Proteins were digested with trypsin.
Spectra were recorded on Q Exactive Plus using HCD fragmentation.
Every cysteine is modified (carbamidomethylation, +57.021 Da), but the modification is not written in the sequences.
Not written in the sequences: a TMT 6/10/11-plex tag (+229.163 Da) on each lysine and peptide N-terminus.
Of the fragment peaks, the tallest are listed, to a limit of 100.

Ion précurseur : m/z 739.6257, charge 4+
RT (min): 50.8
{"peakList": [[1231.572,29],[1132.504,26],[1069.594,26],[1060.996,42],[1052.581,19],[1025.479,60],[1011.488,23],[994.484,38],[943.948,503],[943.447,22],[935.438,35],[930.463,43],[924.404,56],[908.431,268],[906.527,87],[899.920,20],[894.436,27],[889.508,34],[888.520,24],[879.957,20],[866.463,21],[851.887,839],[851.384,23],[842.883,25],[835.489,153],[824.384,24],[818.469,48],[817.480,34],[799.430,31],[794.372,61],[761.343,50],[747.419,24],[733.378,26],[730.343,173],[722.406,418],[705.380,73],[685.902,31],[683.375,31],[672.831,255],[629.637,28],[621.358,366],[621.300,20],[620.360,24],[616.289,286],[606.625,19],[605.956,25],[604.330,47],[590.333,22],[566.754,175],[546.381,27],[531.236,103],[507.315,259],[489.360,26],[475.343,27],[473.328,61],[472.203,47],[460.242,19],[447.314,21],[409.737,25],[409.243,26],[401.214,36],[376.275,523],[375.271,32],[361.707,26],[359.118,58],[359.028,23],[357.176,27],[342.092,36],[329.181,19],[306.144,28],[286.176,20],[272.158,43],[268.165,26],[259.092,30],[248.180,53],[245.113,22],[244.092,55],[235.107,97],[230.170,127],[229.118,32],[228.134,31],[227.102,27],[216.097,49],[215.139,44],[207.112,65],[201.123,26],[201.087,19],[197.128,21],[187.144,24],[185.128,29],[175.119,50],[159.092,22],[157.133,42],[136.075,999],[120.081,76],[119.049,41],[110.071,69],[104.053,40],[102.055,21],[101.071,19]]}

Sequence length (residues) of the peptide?
A total of 22 residues.

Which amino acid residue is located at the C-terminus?
Lysine [K].

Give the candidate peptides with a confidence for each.
  ANCGEYHAVIDQDLAYALTNMK	0.99

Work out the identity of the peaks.
- 376.275: y1+
- 507.315: y2+
- 621.358: y3+
- 722.406: y4+
- 361.707: y4++
- 835.489: y5+
- 906.527: y6+
- 1069.594: y7+
- 761.343: b5+
- 924.404: b6+
- 531.236: b7++
- 1132.504: b8+
- 566.754: b8++
- 1231.572: b9+
- 616.289: b9++
- 672.831: b10++
- 730.343: b11++
- 794.372: b12++
- 851.887: b13++
- 908.431: b14++
- 943.948: b15++
- 1025.479: b16++
- 1060.996: b17++
- 604.330: y3-NH3+
- 705.380: y4-NH3+
- 817.480: y5-H2O+
- 818.469: y5-NH3+
- 409.243: y5-H2O++
- 409.737: y5-NH3++
- 888.520: y6-H2O+
- 889.508: y6-NH3+
- 842.883: b13-H2O++
- 899.920: b14-NH3++
- 935.438: b15-NH3++
- 157.133: int. LA-CO
- 185.128: int. LA
- 187.144: int. LT-CO
- 197.128: int. LT-H2O
- 201.123: int. ID-CO
- 207.112: int. AY-CO
- 215.139: int. LT
- 216.097: int. TN
- 229.118: int. ID
- 235.107: int. AY
- 244.092: int. DQ
- 268.165: int. ALT-H2O
- 286.176: int. ALT
- 306.144: int. AYA
- 329.181: int. LTN
- 357.176: int. IDQ
- 359.118: int. DQD
- 472.203: int. IDQD
- 101.071: imm(Q)
- 102.055: imm(E)
- 104.053: imm(M)
- 110.071: imm(H)
- 136.075: imm(Y)
- 230.170: tag ion

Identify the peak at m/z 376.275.
The peak at m/z 376.275 belongs to y1+, i.e. the last residue (K), charge 1+.

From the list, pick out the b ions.
b5, b6, b7, b8, b9, b10, b11, b12, b13, b14, b15, b16 and b17.